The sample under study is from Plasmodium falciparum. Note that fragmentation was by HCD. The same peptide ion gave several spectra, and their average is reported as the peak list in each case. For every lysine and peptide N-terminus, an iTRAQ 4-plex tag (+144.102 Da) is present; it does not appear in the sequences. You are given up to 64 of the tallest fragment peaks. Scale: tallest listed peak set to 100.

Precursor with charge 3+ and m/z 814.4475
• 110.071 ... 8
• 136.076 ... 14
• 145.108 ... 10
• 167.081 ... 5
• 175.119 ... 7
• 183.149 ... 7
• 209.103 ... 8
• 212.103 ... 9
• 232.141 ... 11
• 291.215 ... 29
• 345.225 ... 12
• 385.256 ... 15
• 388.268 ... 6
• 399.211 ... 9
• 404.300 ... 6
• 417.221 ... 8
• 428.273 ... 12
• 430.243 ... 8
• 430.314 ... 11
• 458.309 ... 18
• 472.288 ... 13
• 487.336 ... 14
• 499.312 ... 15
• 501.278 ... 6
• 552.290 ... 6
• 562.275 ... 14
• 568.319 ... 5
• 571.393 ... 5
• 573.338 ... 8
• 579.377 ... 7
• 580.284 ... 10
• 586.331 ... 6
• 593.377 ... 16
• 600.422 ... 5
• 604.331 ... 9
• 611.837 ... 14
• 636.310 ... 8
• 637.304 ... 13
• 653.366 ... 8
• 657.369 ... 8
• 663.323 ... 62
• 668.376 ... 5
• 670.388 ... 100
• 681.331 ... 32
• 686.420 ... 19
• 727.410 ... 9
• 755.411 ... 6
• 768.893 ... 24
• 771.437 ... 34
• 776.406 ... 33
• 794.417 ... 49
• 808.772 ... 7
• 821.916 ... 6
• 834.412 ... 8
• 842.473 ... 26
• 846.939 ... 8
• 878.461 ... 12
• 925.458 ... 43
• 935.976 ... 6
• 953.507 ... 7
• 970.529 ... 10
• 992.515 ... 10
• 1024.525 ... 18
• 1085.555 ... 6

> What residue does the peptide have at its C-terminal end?
R, that is, arginine.

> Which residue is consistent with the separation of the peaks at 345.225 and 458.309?
The residue mass of leucine or isoleucine (L/I) is 113.084, which matches the gap of 113.084.

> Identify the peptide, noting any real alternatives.
SIIIDINKIENTYFANER - near certain

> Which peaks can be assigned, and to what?
imm(Y) (136.076) | whole tag (145.108) | y1 (175.119) | b1 (232.141) | b2 (345.225) | a3 (430.314) | b3 (458.309) | b4 (571.393) | b8(2+) (593.377) | y5 (636.310) | b5 (686.420) | precursor-NH3(3+) (808.772) | y12(2+) (821.916) | y13(2+) (878.461) | y14(2+) (935.976) | y15(2+) (992.515)

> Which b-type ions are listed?
b1, b2, b3, b4, b5 and b8.

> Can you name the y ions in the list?
y1, y5, y12, y13, y14 and y15.

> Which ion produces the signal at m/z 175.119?
m/z 175.119 = y1; the last residue (R), charge 1+.